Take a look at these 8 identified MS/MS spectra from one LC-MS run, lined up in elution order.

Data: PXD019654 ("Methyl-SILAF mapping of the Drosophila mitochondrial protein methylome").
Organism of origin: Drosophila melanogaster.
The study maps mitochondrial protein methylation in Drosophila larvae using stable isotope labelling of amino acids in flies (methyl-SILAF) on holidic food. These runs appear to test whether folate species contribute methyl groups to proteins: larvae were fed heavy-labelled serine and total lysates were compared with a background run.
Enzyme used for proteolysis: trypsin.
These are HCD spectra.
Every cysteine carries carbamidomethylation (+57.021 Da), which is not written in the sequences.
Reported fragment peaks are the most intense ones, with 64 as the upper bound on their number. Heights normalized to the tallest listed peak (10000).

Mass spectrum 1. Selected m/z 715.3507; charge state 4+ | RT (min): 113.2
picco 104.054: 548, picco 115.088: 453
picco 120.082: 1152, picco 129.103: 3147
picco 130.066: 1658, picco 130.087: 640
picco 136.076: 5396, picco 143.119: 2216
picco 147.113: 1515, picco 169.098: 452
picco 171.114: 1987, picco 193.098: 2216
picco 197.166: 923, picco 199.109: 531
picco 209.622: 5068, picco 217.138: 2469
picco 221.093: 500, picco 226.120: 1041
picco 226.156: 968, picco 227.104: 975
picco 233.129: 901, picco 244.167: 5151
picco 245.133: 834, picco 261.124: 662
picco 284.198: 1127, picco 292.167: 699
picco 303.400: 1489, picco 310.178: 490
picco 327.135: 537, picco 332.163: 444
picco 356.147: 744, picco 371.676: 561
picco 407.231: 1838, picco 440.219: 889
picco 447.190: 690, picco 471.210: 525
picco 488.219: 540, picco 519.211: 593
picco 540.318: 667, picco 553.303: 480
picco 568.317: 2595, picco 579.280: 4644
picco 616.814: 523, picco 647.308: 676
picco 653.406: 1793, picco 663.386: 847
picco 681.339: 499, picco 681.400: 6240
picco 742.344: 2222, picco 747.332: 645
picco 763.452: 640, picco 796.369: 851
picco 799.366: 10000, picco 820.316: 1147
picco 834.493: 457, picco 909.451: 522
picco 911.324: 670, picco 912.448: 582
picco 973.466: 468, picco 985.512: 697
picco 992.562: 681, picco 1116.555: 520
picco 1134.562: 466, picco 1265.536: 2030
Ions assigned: 147.11 y1 +K, 244.17 y2 +P, 407.23 y3 +Y, 579.28 y5 +GD, 742.34 y6 +Y, 371.68 y6(2+), 799.37 y7 +G, 912.45 y8 +L, 292.17 b2 +KY, 568.32 b4 +YL, 681.40 b5 +L, 973.47 b16(2+), 129.10 y1-18, 130.09 y1-17, 226.16 y2-18, 663.39 b5-18, 540.32 a4, 653.41 a5, 143.12 GL-28 internal, 171.11 GL internal, 193.10 GY-28 internal, 199.11 PE-28 internal, 221.09 GY internal, 227.10 PE internal, 233.13 PY-28 internal, 261.12 PY internal, 327.14 YY internal, 332.16 PYA internal, 356.15 PEE internal, 440.22 YYL internal, 447.19 PYAD internal, 519.21 PEEY internal, 553.30 YYLL internal, 647.31 PEEYK internal, 136.08 Y immonium
Best match: KYYLLPEEYKPYADDGLGYGDYPK selected as M+1 - high, 90%
Monoisotopic mass: 2856.3534 Da
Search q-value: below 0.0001

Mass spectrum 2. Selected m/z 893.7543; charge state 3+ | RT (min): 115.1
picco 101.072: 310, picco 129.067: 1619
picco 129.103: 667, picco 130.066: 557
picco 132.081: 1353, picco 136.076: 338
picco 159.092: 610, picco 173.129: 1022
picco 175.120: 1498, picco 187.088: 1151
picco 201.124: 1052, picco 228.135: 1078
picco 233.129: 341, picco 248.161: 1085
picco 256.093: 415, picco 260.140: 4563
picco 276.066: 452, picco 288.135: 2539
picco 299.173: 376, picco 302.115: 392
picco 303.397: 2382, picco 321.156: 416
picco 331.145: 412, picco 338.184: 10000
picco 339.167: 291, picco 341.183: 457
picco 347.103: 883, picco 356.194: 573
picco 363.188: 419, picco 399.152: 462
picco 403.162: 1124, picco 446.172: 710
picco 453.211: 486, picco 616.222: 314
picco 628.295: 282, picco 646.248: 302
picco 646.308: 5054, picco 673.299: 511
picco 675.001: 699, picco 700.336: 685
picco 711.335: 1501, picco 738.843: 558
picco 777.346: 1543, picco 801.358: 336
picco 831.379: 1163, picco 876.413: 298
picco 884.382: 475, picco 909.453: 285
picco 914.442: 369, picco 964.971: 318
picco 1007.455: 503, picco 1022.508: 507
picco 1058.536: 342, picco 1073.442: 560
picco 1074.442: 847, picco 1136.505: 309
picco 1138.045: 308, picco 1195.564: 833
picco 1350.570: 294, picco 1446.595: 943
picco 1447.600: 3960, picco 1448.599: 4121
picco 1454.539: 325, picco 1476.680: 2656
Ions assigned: 248.16 y2 +TK, 363.19 y3 +D, 646.31 y6 +PGE, 777.35 y7 +M, 876.41 y8 +V, 1007.46 y9 +M, 1136.51 y10 +E, 1476.68 y13 +PDK, 738.84 y13(2+), 1022.51 y18(2+), 1138.05 y20(2+) +CA, 1195.56 y21(2+) +D, 288.14 b2 +TW, 403.16 b3 +D, 129.10 y1-18, 628.30 y6-18, 616.22 b5-18, 260.14 a2, 299.17 AVQ internal, 331.15 CAV internal, 341.18 PDK internal, 347.10 DCA internal, 356.19 QVQ internal, 399.15 PGED internal, 446.17 DCAV internal, 700.34 PDKEMV internal, 101.07 Q immonium, 159.09 W immonium
Best match: TWDCAVQVQIPDKEMVMPGEDTK selected as M+2 - very high, 99%
Monoisotopic mass: 2676.2234 Da
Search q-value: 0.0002

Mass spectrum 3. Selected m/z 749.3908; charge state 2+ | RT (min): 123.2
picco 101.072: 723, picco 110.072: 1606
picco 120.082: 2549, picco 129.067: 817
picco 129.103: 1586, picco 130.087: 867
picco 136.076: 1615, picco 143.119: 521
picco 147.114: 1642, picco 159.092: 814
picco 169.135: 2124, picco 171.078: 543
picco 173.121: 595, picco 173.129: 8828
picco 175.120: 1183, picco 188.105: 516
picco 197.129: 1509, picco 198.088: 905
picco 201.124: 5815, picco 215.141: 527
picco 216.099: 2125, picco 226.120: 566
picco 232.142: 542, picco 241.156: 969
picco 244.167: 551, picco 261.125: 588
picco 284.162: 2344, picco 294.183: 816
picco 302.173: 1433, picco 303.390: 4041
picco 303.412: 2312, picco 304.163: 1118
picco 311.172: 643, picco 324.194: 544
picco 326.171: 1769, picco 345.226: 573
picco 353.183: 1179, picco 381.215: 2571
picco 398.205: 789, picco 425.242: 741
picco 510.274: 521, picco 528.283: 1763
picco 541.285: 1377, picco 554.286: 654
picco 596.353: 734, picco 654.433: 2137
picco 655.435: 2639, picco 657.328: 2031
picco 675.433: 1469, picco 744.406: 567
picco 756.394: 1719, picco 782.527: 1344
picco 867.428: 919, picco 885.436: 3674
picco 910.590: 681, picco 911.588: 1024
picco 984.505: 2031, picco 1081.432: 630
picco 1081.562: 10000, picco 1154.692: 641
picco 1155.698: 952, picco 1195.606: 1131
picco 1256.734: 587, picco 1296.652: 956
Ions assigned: 147.11 y1 +K, 294.18 y2 +F, 381.22 y3 +S, 528.28 y4 +F, 657.33 y5 +E, 756.39 y6 +V, 885.44 y7 +E, 984.51 y8 +V, 1081.56 y9 +P, 541.29 y9(2+), 1195.61 y10 +N, 1296.65 y11 +T, 201.12 b2 +SL, 302.17 b3 +T, 129.10 y1-18, 130.09 y1-17, 510.27 y4-18, 867.43 y7-18, 284.16 b3-18, 398.21 b4-18, 173.13 a2, 169.14 PV-28 internal, 188.11 TN-28 internal, 197.13 PV internal, 198.09 TN-18 internal, 215.14 LT internal, 216.10 TN internal, 311.17 NPV internal, 326.17 PVE internal, 425.24 PVEV internal, 554.29 PVEVE internal, 120.08 F immonium
Best match: SLTNPVEVEFSFK selected as M+1 - very high, 99%
Monoisotopic mass: 1495.7559 Da
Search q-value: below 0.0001

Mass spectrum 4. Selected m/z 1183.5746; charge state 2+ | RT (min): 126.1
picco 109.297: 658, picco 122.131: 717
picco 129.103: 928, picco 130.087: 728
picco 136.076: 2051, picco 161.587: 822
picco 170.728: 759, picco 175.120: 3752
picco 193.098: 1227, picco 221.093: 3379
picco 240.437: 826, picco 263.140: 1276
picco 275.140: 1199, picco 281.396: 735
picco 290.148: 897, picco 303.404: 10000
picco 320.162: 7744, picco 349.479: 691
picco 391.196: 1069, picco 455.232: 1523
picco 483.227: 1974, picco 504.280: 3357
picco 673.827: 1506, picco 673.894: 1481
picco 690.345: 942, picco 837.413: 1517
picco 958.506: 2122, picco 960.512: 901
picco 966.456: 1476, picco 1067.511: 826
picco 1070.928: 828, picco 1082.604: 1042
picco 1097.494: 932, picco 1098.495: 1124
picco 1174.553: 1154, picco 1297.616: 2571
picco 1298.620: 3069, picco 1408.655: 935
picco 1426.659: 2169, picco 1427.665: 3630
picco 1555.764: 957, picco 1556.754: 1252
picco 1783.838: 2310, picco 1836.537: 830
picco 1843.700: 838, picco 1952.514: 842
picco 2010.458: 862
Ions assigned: 175.12 y1 +R, 290.15 y2 +D, 391.20 y3 +T, 504.28 y4 +I, 690.35 y6 +AD, 837.41 y7 +F, 966.46 y8 +E, 1097.49 y9 +M, 1297.62 y11 +LS, 1426.66 y12 +E, 221.09 b2 +GY, 320.16 b3 +V, 483.23 b4 +Y, 1067.51 b9, 1408.66 y12-18, 193.10 a2, 455.23 a4, 263.14 YV internal, 136.08 Y immonium, 1098.50 y9 isotope, 1298.62 y11 isotope, 1427.67 y12 isotope
Best match: GYVYVNNKELSMEFADITDR selected as M+2 - very high, 98%
Monoisotopic mass: 2363.1104 Da
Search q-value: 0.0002
Protein match: NADH dehydrogenase (ubiquinone) 23 kDa subunit (ND-23, Q9VF27)
Location: 42-61

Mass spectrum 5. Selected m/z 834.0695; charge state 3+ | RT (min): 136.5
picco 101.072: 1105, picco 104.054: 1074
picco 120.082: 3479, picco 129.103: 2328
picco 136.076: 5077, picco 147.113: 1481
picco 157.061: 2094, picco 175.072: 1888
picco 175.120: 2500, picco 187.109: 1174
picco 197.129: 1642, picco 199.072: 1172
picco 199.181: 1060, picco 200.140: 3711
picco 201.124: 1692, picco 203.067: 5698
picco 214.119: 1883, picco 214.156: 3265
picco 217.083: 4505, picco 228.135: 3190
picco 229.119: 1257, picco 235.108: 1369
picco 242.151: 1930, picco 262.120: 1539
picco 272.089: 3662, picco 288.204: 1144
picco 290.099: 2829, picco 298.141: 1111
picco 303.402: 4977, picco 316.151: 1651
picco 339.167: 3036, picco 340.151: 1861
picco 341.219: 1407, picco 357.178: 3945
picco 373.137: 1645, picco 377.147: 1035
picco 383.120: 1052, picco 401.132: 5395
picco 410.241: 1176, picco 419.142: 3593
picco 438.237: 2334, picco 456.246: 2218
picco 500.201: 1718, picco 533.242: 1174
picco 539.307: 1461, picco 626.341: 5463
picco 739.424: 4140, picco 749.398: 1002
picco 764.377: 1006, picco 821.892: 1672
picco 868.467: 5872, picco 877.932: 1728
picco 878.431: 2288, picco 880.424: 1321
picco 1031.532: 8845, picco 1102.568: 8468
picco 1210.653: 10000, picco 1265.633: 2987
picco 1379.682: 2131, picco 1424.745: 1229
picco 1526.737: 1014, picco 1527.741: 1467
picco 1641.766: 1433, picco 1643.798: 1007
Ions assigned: 175.12 y1 +R, 288.20 y2 +I, 539.31 y4 +NH, 626.34 y5 +S, 739.42 y6 +L, 868.47 y7 +E, 1031.53 y8 +Y, 1102.57 y9 +A, 1265.63 y10 +Y, 1379.68 y11 +N, 1526.74 y12 +F, 1641.77 y13 +D, 877.93 y14(2+) +L, 203.07 b2 +SD, 290.10 b3 +S, 419.14 b4 +E, 272.09 b3-18, 401.13 b4-18, 500.20 b5-18, 175.07 a2, 199.07 SE-18 internal, 200.14 NL-28 internal, 201.12 LS internal, 214.12 VN internal, 217.08 SE internal, 228.14 NL internal, 229.12 EV internal, 235.11 YA internal, 262.12 FN internal, 298.14 SEV-18 internal, 316.15 SEV internal, 341.22 NLL internal, 377.15 DFN internal, 456.25 EVNL internal, 120.08 F immonium, 136.08 Y immonium, 878.43 y14(2+) isotope, 1527.74 y12 isotope
Best match: SDSEVNLLDFNYAYELSNHIR selected as M+1 - very high, 98%
Monoisotopic mass: 2498.1714 Da
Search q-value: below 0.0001
Protein match: Larval cuticle protein 9 (Lcp9, P82384)
Location: 25-45

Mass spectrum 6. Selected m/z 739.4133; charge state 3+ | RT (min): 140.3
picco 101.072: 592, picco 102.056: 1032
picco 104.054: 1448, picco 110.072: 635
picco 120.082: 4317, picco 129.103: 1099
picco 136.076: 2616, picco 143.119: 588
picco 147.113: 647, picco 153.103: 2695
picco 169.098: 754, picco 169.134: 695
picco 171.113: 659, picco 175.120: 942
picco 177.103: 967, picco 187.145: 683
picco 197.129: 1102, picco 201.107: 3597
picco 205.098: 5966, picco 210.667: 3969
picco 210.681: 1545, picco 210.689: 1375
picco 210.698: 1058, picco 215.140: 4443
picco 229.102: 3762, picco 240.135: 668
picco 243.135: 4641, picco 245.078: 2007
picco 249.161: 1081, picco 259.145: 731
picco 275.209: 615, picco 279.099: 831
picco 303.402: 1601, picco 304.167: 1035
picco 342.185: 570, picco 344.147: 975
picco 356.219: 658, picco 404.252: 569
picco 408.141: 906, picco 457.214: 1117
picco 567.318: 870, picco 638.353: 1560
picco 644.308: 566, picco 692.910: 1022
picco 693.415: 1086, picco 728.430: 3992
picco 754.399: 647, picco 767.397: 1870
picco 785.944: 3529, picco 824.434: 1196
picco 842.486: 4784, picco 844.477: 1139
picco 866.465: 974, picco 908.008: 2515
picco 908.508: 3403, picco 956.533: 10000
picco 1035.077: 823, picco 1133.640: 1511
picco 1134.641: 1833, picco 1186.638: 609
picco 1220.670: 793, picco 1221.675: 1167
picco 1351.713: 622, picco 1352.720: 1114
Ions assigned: 175.12 y1 +R, 844.48 y8, 692.91 y13(2+), 728.43 y14(2+) +A, 785.94 y15(2+) +D, 842.49 y16(2+) +L, 908.01 y17(2+) +M, 956.53 y18(2+) +P, 205.10 b2 +FG, 304.17 b3 +V, 177.10 a2, 342.19 PML internal, 457.21 PMLD internal, 104.05 M immonium, 120.08 F immonium, 693.42 y13(2+) isotope, 908.51 y17(2+) isotope
Best match: FGVPMLDAGTIRLPAMIGLSR selected as M+1 - high, 90%
Monoisotopic mass: 2214.2017 Da
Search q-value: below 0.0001
Protein match: LP03547p (Srlp, Q9VG69)
Location: 181-201

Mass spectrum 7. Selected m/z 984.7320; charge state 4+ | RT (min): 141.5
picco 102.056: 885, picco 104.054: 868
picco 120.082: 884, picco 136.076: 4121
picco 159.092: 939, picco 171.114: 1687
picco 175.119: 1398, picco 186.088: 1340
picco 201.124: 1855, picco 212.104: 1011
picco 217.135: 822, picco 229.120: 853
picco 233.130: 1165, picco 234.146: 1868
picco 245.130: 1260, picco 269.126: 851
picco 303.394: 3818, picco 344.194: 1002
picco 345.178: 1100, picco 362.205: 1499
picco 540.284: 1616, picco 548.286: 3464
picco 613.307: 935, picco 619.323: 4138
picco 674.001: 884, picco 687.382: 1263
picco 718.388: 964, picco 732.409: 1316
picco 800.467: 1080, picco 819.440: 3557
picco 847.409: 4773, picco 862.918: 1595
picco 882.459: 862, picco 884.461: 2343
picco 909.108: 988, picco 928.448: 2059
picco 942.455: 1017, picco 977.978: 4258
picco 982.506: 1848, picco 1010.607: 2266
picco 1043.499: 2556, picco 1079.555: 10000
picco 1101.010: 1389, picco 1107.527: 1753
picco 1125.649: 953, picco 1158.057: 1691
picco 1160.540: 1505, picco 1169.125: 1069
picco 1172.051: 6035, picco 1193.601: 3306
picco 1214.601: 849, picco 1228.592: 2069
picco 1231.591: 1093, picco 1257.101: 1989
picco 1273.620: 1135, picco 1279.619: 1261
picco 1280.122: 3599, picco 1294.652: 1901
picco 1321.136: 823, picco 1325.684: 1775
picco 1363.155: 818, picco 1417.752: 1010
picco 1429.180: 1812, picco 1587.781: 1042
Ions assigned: 234.15 y2 +SK, 362.21 y3 +Q, 548.29 y4 +W, 619.32 y5 +A, 732.41 y6 +L, 819.44 y7 +S, 982.51 y8 +Y, 1079.56 y9 +P, 540.28 y9(2+), 1193.60 y10 +N, 1294.65 y11 +T, 171.11 b2 +AV, 613.31 b6, 847.41 b8 +AY, 1160.54 b11 +PSE, 1273.62 b12 +I, 1587.78 b16, 862.92 b17(2+) +H, 928.45 b18(2+) +M, 977.98 b19(2+) +V, 1043.50 b20(2+) +M, 1107.53 b21(2+) +Q, 1172.05 b22(2+) +E, 1228.59 b23(2+) +L, 1257.10 b24(2+) +G, 1321.14 b25(2+) +Q, 344.19 y3-18, 345.18 y3-17, 1363.16 b26-17(2+), 186.09 GQ internal, 201.12 SL internal, 212.10 NP internal, 102.06 E immonium, 104.05 M immonium, 136.08 Y immonium, 159.09 W immonium
Best match: AVNRGDAYPSEIGASVHMVMQELGQTNPYSLAWQSK selected as M+1 - very high, 98%
Monoisotopic mass: 3933.8778 Da
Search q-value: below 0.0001
Protein match: Ferrochelatase, mitochondrial (FeCh, Q9V9S8)
Location: 229-264

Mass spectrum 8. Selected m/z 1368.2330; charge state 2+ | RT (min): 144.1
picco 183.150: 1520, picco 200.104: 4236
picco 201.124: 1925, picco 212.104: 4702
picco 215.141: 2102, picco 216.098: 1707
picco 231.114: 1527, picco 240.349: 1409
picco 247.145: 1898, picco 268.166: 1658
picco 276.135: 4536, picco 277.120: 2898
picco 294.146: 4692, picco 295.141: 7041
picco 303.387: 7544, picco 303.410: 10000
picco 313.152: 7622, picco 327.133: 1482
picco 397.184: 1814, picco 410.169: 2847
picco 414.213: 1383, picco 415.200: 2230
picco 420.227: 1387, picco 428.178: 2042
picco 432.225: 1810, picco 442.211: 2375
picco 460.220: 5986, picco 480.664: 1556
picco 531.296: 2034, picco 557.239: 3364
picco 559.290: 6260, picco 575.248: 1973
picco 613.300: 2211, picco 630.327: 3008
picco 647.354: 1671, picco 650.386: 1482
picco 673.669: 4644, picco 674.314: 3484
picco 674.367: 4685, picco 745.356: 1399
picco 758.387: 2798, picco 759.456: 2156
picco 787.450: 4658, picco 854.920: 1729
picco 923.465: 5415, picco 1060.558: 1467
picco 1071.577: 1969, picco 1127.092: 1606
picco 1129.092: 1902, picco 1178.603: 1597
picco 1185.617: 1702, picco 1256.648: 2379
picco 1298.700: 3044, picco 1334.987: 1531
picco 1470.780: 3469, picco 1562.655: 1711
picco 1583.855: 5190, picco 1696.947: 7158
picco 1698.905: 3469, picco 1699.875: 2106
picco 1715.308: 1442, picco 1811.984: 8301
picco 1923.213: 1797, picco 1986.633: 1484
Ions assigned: 294.15 y2 +QF, 923.47 y8, 268.17 b3 +IPG, 650.39 b7, 787.45 b8 +H, 1298.70 b12, 1470.78 b14 +AT, 1583.86 b15 +L, 1696.95 b16 +I, 1811.98 b17 +D, 276.14 y2-18, 277.12 y2-17, 1127.09 b21-18(2+), 183.15 a2, 759.46 a8, 295.14 PNT-18 internal, 313.15 PNT internal, 327.13 DPN internal, 415.20 WEV internal, 428.18 DPNT internal, 460.22 PNTF internal, 559.29 PNTFV internal, 630.33 PNTFVA internal
Best match: IPGPSVVHPWEVATLIDPNTFVAQF selected as M+1 - high, 90%
Monoisotopic mass: 2733.4166 Da
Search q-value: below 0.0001
Protein match: RT07901p (Dmel\CG13230, A1Z8F3)
Location: 48-72